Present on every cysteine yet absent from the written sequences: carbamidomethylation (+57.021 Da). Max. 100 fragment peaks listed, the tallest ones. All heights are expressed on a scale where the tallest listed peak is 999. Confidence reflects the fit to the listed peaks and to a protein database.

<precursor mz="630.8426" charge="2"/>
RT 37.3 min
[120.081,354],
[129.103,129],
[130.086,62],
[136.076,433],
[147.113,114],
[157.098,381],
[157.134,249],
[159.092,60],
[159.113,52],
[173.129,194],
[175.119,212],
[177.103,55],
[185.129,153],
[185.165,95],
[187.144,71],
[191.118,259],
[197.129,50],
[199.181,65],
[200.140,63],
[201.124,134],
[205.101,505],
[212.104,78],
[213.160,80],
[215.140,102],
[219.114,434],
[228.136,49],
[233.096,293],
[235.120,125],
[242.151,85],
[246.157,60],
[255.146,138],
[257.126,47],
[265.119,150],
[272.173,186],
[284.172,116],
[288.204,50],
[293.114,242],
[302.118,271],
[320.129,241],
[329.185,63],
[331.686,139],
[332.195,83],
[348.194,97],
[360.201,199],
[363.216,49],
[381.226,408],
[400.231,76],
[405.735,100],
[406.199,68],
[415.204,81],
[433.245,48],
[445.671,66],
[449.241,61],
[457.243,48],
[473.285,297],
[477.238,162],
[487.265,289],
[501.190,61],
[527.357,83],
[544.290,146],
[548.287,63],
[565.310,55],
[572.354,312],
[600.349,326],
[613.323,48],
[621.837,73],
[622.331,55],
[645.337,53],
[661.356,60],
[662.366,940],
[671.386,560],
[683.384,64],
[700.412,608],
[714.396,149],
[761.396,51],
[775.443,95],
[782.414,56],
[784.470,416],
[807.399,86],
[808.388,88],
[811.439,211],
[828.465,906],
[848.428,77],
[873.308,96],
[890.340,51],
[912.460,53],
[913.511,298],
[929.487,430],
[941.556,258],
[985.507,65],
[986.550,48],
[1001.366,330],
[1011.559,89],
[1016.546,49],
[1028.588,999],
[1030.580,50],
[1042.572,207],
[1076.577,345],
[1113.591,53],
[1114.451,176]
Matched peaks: 1028.59 (y9), 828.47 (y7), 700.41 (y6), 205.10 (a2), 572.35 (y5), 473.29 (y4), 233.10 (b2), 302.12 (b3-H2O), 941.56 (y8), 320.13 (b3), 175.12 (y1), 811.44 (y7-NH3), 360.20 (y3), 1011.56 (y9-NH3), 415.20 (b4-H2O), 621.84 (precursor-H2O(2+)), 683.38 (y6-NH3), 329.19 (internal-SLQ), 246.16 (y2), 622.33 (precursor-NH3(2+)), 457.24 (internal-SLQQ)
Peptide: TMSLQQVINAR
Chance of being right: 99%
Modifications: none
Calculated mass: 1259.6656 Da
Precursor error: +4.0 ppm
Intensity explained: 32%
Bonds covered: 9 of 10
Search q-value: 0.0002
Taxon: Homo sapiens
Measured neutral mass: 1259.671 Da
Residues whose order the peaks leave open: T1-M2

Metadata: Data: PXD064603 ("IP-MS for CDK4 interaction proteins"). The sample was obtained from Homo sapiens. Recorded for this sample: strain: HEK-293T; material: cells; genotype: Flag-CDK4 overexpression; treatment: anti-Flag immunoprecipitation; time: 48 h after transfection; extract: Flag M2-agarose pull-down, SDS-PAGE. Digestion: trypsin. The spectra come from Orbitrap Fusion Lumos, and fragmentation was by HCD.